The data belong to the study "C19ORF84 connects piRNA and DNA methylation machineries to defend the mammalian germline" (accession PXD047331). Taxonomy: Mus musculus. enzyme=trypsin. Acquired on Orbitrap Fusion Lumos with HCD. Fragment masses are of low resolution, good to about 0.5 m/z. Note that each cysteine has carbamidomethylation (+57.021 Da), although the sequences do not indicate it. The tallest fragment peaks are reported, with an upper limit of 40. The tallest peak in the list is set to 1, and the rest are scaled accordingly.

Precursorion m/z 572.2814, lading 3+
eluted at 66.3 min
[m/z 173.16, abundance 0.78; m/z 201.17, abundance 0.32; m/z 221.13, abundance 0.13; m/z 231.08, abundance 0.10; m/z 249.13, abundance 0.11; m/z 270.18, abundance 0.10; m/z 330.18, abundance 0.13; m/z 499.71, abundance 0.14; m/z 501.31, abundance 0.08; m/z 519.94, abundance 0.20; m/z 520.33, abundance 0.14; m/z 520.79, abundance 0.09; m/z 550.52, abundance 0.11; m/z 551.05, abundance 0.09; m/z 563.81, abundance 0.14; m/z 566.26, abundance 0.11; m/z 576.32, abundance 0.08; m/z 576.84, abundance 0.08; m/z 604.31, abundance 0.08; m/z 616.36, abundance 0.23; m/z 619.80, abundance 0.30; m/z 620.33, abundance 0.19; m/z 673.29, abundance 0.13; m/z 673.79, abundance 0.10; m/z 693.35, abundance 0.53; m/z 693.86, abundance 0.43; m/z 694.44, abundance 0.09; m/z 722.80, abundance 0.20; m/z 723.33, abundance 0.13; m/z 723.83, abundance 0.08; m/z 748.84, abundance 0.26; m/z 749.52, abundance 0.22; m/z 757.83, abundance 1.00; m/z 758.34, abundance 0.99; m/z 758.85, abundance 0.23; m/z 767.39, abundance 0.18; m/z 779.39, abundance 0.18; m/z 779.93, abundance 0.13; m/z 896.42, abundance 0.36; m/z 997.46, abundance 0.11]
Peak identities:
y12++: 757.83
a2+: 173.16
y11++: 693.35
b2+: 201.17
y10++: 619.80
b3+: 330.18
precursor-H2O+++: 566.26
y4+: 501.31
y9++: 576.32
Putative IDs:
* SLEFSYEDDKPTKR 0.90
Modified residues: none
Mass error: +0.8 ppm
Matched intensity: 37%
Cleavages seen: 5 of 13
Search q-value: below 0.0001
Protein: Peroxidasin homolog (Pxdn, Q3UQ28)
Location: 1334-1347